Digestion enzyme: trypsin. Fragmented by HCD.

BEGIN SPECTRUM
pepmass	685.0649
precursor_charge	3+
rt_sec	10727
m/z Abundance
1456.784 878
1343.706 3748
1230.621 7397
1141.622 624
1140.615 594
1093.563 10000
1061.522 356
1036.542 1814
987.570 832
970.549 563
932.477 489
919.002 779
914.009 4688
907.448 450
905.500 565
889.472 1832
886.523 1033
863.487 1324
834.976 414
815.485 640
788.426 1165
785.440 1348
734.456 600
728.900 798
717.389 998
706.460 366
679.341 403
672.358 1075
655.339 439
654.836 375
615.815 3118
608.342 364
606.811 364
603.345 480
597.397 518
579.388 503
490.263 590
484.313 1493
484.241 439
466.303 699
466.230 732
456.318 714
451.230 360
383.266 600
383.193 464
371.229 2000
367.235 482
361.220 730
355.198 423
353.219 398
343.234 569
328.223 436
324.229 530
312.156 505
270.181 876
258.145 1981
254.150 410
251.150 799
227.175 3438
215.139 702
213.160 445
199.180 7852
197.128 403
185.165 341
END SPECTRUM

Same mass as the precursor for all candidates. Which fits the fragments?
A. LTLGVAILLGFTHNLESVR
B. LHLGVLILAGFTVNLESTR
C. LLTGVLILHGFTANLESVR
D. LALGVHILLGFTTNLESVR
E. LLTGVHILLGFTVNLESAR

Choose C, LLTGVLILHGFTANLESVR. Ion types: b and y; matched: 11 for A, 2 for B, 23 for C, 5 for D and 13 for E.

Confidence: secure
Peak assignments:
int(VL-CO): 185.165
int(LT-H2O): 197.128
a2: 199.180
int(VL): 213.160
int(LT): 215.139
b2: 227.175
int(LH): 251.150
int(TGV): 258.145
int(GVL): 270.181
b3: 328.223
y3: 361.220
b4-H2O: 367.235
int(LTGV): 371.229
int(GVLI): 383.266
a5: 456.318
b5-H2O: 466.303
b5: 484.313
y4: 490.263
b6-H2O: 579.388
b6: 597.397
y5: 603.345
y11-H2O²⁺: 606.811
y11²⁺: 615.815
y12²⁺: 672.358
y6: 717.389
y13²⁺: 728.900
y14²⁺: 785.440
y7: 788.426
y15²⁺: 834.976
y16²⁺: 863.487
y8: 889.472
y17-NH3²⁺: 905.500
y17²⁺: 914.009
y18²⁺: 970.549
y9: 1036.542
y10: 1093.563
y11: 1230.621
y12: 1343.706
y13: 1456.784